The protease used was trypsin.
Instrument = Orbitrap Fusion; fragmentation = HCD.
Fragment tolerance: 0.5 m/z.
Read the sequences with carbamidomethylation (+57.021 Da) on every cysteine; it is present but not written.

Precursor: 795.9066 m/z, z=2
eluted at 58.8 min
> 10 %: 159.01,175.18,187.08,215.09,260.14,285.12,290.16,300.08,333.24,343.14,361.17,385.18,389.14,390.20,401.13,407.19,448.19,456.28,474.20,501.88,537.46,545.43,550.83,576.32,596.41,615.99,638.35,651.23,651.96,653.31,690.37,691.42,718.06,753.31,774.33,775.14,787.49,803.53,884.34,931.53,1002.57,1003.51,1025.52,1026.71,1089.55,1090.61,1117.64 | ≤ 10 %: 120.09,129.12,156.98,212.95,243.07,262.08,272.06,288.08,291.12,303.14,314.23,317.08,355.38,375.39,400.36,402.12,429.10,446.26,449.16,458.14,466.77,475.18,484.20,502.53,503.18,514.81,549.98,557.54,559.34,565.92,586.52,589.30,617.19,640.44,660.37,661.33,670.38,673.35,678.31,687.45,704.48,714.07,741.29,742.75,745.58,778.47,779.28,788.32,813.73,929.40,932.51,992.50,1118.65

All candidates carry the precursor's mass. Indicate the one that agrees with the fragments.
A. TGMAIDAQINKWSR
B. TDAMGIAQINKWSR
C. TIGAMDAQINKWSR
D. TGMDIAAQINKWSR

A
The matched b and y ions number 21 for A, 17 for B, 19 for C and 17 for D.

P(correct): 99%
Fragment assignments:
175.18  y1
448.19  y3
576.32  y4
690.37  y5
803.53  y6
931.53  y7
1002.57  y8
501.88  y8(2+)
1117.64  y9
615.99  y10(2+)
745.58  y13(2+)
290.16  b3
361.17  b4
474.20  b5
589.30  b6
660.37  b7
673.35  y5-NH3
272.06  b3-H2O
343.14  b4-H2O
456.28  b5-H2O
333.24  a4
446.26  a5
262.08  y2 or a3
932.51  y7 13C
1003.51  y8 13C
1118.65  y9 13C